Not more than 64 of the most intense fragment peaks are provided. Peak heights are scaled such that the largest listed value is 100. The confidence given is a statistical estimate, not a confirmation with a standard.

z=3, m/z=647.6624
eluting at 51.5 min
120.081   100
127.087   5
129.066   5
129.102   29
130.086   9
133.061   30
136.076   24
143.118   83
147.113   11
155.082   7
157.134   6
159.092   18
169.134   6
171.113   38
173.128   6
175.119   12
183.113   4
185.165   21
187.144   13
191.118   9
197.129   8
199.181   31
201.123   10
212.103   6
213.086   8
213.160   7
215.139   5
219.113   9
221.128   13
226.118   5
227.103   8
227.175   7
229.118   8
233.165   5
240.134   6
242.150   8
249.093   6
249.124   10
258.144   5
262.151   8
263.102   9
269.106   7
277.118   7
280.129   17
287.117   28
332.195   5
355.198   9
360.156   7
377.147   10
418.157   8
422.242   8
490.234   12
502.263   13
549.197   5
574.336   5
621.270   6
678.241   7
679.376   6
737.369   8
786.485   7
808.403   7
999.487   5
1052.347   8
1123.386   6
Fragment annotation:
120.081  F immonium
199.181  a2
129.102  y1-H2O
136.076  Y immonium
147.113  y1
130.086  y1-NH3
227.175  b2
574.336  y5
999.487  y8
Call: LIGPDGEFLDYFGQNKK
Est. probability: 0.60
Also possible: -

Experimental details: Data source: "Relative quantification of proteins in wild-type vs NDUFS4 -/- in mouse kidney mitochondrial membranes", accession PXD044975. Material from Mus musculus was analysed. The sample: material: kidney mitochondrial membranes; genotype: wild type; health: healthy; time: age 4-5 weeks. Protease for the digest: trypsin. Instrument: Q Exactive HF; fragmentation: HCD.